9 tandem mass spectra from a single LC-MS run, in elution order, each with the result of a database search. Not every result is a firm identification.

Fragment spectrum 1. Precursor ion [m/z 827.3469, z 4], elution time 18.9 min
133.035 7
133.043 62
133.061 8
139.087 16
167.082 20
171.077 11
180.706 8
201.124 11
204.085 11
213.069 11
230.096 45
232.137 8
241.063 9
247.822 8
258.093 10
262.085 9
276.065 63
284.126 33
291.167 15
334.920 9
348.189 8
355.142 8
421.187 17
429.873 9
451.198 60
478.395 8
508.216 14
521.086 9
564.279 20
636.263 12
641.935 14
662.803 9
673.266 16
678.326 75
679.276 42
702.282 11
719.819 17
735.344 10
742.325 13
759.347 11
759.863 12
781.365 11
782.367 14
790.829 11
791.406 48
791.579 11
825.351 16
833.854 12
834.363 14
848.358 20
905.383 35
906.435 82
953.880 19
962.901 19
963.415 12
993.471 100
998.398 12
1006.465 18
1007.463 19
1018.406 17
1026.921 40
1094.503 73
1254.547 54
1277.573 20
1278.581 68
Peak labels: 133.043 is a1; 230.096 is a2; 258.093 is b2; 262.085 is internal-C[Carbamidomethyl]T; 291.167 is y3; 355.142 is b3; 451.198 is y4; 564.279 is y5; 641.935 is b16+++; 678.326 is y6; 790.829 is b13++; 791.406 is y7; 848.358 is b14++; 905.383 is b15++; 906.435 is y8; 953.880 is b16-NH3++; 993.471 is y9; 1018.406 is b17-NH3++; 1026.921 is b17++; 1094.503 is y10; 1254.547 is y11
Best candidate: C[Carbamidomethyl]PPGFTQH[Carbamidomethyl]HTSC[Carbamidomethyl]IDNNEC[Carbamidomethyl]TSDINLC[Carbamidomethyl]GSK, very low; or C[Carbamidomethyl]PPGFTQHH[Carbamidomethyl]TSC[Carbamidomethyl]IDNNEC[Carbamidomethyl]TSDINLC[Carbamidomethyl]GSK, very low
Too few site-determining ions to place the modification firmly.

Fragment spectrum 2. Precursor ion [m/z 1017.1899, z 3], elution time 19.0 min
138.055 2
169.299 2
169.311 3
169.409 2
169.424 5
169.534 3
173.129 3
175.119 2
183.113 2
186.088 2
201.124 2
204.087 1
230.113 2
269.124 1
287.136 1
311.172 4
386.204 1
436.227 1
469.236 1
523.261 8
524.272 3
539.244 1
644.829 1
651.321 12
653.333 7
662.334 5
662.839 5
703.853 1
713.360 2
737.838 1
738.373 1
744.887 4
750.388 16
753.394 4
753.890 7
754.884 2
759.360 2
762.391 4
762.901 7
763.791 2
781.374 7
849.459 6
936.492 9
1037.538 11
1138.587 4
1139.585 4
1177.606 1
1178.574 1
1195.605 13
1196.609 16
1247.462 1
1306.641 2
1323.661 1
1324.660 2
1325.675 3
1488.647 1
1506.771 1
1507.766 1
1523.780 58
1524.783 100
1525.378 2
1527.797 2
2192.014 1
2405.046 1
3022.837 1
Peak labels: none made
Best candidate: no reliable match

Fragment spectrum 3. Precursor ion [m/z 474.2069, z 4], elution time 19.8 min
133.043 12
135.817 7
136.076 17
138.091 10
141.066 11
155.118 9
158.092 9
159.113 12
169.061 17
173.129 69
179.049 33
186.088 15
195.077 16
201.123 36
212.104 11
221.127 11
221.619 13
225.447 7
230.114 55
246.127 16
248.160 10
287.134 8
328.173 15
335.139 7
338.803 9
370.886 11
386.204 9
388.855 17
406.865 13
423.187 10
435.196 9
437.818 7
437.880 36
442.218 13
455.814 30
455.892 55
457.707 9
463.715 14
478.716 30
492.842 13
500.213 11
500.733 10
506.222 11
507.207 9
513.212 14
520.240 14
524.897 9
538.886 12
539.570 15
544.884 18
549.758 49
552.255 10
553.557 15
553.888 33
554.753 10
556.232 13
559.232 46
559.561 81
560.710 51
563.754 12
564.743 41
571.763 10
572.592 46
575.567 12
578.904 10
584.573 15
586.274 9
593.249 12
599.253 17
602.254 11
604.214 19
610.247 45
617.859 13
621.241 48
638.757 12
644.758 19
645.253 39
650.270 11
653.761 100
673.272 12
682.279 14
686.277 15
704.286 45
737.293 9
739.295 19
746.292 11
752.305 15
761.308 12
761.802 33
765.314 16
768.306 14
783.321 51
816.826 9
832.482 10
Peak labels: none made
Best candidate: not identified

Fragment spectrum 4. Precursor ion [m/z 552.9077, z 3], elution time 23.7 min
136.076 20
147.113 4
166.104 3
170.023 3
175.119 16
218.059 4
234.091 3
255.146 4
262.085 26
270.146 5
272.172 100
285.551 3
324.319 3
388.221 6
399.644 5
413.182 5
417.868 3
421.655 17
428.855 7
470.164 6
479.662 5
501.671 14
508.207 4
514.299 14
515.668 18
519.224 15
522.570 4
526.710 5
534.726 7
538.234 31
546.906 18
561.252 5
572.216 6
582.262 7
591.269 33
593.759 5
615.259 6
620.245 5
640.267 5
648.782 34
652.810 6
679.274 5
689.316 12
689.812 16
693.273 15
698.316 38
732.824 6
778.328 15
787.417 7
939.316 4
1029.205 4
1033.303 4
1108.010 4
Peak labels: 175.119 is y1; 234.091 is a2; 255.146 is y2-NH3; 262.085 is b2; 272.172 is y2; 514.299 is y4; 519.224 is y12+++; 534.726 is y8++; 546.906 is precursor-H2O+++; 582.262 is y9-H2O++; 591.269 is y9++; 640.267 is y10-NH3++; 648.782 is y10++; 689.316 is y11-H2O++; 689.812 is y11-NH3++; 698.316 is y11++; 778.328 is y12++; 787.417 is y6
Best candidate: TC[Carbamidomethyl]VDINEC[Carbamidomethyl]LLEPR + a potassium ion in place of a proton (+37.956 Da) (site open), fairly high
Source protein: Fibrillin-1 (FBN1, P35555); Species: Homo sapiens

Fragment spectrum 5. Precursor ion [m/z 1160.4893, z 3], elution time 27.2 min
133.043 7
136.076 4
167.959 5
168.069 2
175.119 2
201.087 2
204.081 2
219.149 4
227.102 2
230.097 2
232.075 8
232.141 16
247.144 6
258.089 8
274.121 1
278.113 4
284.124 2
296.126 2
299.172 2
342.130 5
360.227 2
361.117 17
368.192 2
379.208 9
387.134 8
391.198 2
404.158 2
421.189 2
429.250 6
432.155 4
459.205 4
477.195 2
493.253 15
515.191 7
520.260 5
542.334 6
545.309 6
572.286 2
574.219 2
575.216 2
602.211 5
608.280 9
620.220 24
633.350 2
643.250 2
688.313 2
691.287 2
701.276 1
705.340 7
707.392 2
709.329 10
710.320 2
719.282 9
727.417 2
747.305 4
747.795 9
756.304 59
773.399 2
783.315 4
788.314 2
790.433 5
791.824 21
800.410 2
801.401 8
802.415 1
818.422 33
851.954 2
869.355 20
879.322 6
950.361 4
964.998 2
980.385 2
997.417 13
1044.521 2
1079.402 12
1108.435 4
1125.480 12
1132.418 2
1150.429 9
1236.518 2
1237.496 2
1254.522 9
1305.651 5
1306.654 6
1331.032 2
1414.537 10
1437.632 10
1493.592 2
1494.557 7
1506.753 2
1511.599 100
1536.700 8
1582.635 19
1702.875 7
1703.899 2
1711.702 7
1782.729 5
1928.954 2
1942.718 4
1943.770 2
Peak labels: 133.043 is C(cam) immonium; 136.076 is Y immonium; 175.119 is y1; 201.087 is internal-AE; 204.081 is internal-C[Carbamidomethyl]A-CO; 219.149 is a2; 227.102 is internal-PE; 230.097 is internal-PC[Carbamidomethyl]-CO; 232.075 is internal-C[Carbamidomethyl]A; 232.141 is y2; 247.144 is b2; 258.089 is internal-PC[Carbamidomethyl]; 274.121 is internal-C[Carbamidomethyl]I; 296.126 is y5-NH3++; 299.172 is internal-LGQ; 342.130 is internal-PED; 360.227 is b3; 361.117 is internal-C[Carbamidomethyl]AE; 379.208 is y3; 387.134 is internal-PC[Carbamidomethyl]E; 432.155 is internal-C[Carbamidomethyl]AEA; 459.205 is internal-LGQC[Carbamidomethyl]; 493.253 is y4; 515.191 is internal-PC[Carbamidomethyl]EQ; 545.309 is b5; 608.280 is y5; 620.220 is internal-PEDYD; 643.250 is internal-PC[Carbamidomethyl]EQQ; 688.313 is b6-NH3; 705.340 is b6; 709.329 is y6; 747.305 is y12-H2O++; 747.795 is y12-NH3++; 756.304 is y12++; 783.315 is y13-NH3++; 790.433 is a7; 791.824 is y13++; 800.410 is b7-H2O; 801.401 is b7-NH3; 818.422 is b7; 869.355 is y7; 980.385 is y8-NH3; 997.417 is y8; 1044.521 is b9; 1108.435 is y9-NH3; 1125.480 is y9; 1236.518 is y10-H2O; 1237.496 is y10-NH3; 1254.522 is y10; 1331.032 is y22++; 1414.537 is y11; 1437.632 is b12; 1493.592 is y12-H2O; 1494.557 is y12-NH3; 1511.599 is y12; 1536.700 is b13; 1582.635 is y13; 1711.702 is y14; 1782.729 is y15
Best candidate: FVLGQC[Carbamidomethyl]IPEDYDVC[Carbamidomethyl]AEAPC[Carbamidomethyl]EQQC[Carbamidomethyl]TDNFGR picked at isotope +1, high
Modifications: carbamidomethylation on C6, carbamidomethylation on C14, carbamidomethylation on C19 and carbamidomethylation on C23; Source protein: Collagen and calcium-binding EGF domain-containing protein 1 (CCBE1, Q6UXH8); Species: Homo sapiens

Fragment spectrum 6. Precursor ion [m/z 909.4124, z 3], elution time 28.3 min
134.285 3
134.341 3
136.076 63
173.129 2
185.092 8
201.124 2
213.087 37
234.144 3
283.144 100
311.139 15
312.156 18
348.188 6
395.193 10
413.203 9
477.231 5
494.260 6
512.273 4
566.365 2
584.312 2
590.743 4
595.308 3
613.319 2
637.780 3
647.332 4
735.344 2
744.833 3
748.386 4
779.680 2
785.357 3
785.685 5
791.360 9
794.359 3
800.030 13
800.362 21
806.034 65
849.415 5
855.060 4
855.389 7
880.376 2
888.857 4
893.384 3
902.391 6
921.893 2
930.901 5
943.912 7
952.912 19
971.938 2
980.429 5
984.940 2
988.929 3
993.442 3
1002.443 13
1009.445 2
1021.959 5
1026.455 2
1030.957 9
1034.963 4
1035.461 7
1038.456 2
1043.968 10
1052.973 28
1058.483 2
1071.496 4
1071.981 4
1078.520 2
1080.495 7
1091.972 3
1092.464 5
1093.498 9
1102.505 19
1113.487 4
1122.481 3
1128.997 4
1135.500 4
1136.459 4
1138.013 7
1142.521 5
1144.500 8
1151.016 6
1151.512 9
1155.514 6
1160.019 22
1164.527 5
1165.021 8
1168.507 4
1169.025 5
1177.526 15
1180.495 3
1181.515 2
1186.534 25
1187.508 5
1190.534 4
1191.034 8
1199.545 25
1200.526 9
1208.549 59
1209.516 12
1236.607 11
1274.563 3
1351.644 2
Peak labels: 136.076 is Y immonium; 173.129 is internal-VT-CO; 185.092 is internal-PD-CO; 201.124 is internal-VT; 213.087 is internal-PD; 234.144 is y2; 283.144 is a2; 311.139 is b2; 312.156 is internal-PDV; 348.188 is y3; 413.203 is internal-PDVT; 477.231 is y4; 512.273 is internal-PDVTV; 613.319 is internal-PDVTVT; 647.332 is y6; 744.833 is y14++; 748.386 is y7; 800.362 is y15-H2O++; 806.034 is y22+++; 849.415 is y8; 855.060 is y23+++; 855.389 is y23+++ isotope; 893.384 is y16-H2O++; 902.391 is y16++; 943.912 is y17-H2O++; 952.912 is y17++; 993.442 is y18-H2O++; 1002.443 is y18++; 1043.968 is y19-H2O++; 1052.973 is y19++; 1078.520 is y10; 1093.498 is y20-H2O++; 1102.505 is y20++; 1151.016 is y21-H2O++; 1151.512 is y21-NH3++; 1160.019 is y21++; 1199.545 is y22-H2O++; 1208.549 is y22++; 1236.607 is y12
Best candidate: YFPDVTVTWEVDGTTQTTGIENSK and a potassium ion in place of a proton (+37.956 Da), position not fixed by the fragments, fairly high

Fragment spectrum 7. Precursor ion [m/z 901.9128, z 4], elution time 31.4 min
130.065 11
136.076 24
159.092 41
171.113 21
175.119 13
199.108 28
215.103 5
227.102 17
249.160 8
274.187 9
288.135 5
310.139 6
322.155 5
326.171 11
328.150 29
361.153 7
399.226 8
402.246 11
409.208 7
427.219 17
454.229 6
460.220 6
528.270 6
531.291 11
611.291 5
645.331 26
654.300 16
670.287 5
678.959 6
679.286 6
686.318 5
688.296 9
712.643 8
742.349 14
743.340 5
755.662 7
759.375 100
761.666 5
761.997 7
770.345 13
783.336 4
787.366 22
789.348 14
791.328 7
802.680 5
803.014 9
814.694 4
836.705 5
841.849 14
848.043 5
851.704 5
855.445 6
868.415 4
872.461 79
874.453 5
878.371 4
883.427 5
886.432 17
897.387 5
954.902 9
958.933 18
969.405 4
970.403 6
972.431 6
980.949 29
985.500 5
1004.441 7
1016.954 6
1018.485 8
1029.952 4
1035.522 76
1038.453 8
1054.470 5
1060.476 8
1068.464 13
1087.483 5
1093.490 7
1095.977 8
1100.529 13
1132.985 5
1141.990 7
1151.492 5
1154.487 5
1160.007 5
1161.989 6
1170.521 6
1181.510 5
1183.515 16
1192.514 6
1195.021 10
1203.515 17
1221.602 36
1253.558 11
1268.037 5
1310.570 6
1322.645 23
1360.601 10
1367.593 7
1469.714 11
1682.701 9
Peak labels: 136.076 is Y immonium; 159.092 is W immonium; 171.113 is a2; 175.119 is y1; 199.108 is b2; 215.103 is internal-VD; 227.102 is internal-PE; 274.187 is y2; 288.135 is internal-TW; 310.139 is b3-H2O; 326.171 is internal-PEV; 328.150 is b3; 361.153 is internal-VTC[Carbamidomethyl]; 399.226 is a4; 402.246 is y3; 409.208 is b4-H2O; 427.219 is b4; 454.229 is internal-PEVQ; 460.220 is internal-VTC[Carbamidomethyl]V; 528.270 is b5; 531.291 is y4; 645.331 is y5; 670.287 is b6-H2O; 686.318 is internal-PEVTC[Carbamidomethyl]V; 688.296 is b6; 742.349 is y6-NH3; 759.375 is y6; 787.366 is b7; 872.461 is y7; 886.432 is b8; 985.500 is b9; 1029.952 is y16-NH3++; 1035.522 is y8; 1095.977 is y17++; 1100.529 is b10; 1151.492 is y18-NH3++; 1160.007 is y18++; 1203.515 is y19++; 1221.602 is y9; 1310.570 is y21++; 1322.645 is y10; 1469.714 is y11; 1682.701 is b15
Best candidate: TPEVTC[Carbamidomethyl]VVVDVSQDDPEVQFTWYINNEQVR, carrying a potassium ion in place of a proton (+37.956 Da) at an undetermined site, fairly high

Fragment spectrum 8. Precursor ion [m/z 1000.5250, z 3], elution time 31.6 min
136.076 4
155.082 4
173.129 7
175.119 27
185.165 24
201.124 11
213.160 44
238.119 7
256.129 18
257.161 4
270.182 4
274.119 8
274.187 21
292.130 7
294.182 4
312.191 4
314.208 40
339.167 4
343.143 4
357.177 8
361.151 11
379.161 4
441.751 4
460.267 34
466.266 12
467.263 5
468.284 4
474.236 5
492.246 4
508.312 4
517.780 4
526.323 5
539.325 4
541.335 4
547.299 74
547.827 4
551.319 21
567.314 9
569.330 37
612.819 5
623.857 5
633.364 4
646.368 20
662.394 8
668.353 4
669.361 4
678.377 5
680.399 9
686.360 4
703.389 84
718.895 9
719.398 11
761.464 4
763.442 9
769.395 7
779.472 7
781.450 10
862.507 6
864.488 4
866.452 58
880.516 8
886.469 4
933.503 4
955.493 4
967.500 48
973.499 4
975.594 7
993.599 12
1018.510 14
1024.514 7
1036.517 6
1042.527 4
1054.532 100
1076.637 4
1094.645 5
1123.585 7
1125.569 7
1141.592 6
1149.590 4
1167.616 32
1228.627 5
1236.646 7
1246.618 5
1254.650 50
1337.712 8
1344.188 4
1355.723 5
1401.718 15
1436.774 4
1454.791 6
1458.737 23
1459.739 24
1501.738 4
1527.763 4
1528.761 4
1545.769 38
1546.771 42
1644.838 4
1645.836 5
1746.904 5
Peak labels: 136.076 is Y immonium; 175.119 is y1; 547.299 is y4-H2O; 646.368 is y11++; 678.377 is y5; 862.507 is y7; 975.594 is y8; 1076.637 is y9
Best candidate: HGDRC[Carbamidomethyl]SRLHNKPTFSQTIALLNIYR picked at isotope +2, low; or HGDRC[Carbamidomethyl]SRLHN[Deamidated]KPTFSQTIALLNIYR picked at isotope +1, very low; or AQPPRLSRSGASSLWDPASPAPTSGPRPR, very low

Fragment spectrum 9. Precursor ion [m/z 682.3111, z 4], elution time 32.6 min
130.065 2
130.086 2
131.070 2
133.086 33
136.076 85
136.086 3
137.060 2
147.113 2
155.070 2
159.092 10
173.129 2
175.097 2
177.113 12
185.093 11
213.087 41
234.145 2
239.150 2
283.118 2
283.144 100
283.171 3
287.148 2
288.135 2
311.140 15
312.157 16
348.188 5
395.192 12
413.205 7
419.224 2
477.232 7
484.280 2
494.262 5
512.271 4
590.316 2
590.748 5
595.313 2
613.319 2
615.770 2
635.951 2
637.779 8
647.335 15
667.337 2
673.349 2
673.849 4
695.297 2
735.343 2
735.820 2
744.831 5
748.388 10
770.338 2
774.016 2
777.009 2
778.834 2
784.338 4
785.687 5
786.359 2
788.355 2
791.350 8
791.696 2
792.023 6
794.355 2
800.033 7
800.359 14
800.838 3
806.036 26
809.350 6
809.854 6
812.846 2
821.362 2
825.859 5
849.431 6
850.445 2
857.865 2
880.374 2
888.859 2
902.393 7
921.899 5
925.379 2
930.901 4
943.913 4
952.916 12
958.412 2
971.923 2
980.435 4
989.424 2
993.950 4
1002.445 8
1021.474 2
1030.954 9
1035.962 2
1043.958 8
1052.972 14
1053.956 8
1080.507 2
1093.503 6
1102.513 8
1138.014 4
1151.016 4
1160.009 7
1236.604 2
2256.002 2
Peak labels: 130.086 is y1-NH3; 136.076 is Y immonium; 147.113 is y1; 159.092 is W immonium; 185.093 is internal-PD-CO; 213.087 is internal-PD; 234.145 is y2; 283.144 is a2; 287.148 is y5-NH3++; 288.135 is internal-TW; 311.140 is b2; 312.157 is internal-PDV; 348.188 is y3; 413.205 is internal-PDVT; 477.232 is y4; 512.271 is internal-PDVTV; 590.316 is y5; 613.319 is internal-PDVTVT; 647.335 is y6; 695.297 is y13++; 735.820 is y14-H2O++; 744.831 is y14++; 748.388 is y7; 800.359 is y15-H2O++; 800.838 is y15-NH3++; 809.350 is y15++; 809.854 is y15++ isotope; 849.431 is y8; 902.393 is y16++; 943.913 is y17-H2O++; 952.916 is y17++; 993.950 is y18-NH3++; 1002.445 is y18++; 1043.958 is y19-H2O++; 1052.972 is y19++; 1093.503 is y20-H2O++; 1102.513 is y20++; 1151.016 is y21-H2O++; 1160.009 is y21++; 1236.604 is y12
Best candidate: YFPDVTVTWEVDGTTQTTGIENSK with a potassium ion in place of a proton (+37.956 Da); the site is not settled, fairly high

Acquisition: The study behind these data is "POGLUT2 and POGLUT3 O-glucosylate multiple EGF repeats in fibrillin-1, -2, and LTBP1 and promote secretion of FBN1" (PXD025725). Taxon: Homo sapiens. Conditions of this sample: strain: primary dermal fibroblasts; material: FBN1 immunoprecipitated from conditioned medium; protein: endogenous full-length FBN1. The protease here was trypsin. The spectra come from Q Exactive, and fragmentation was by HCD.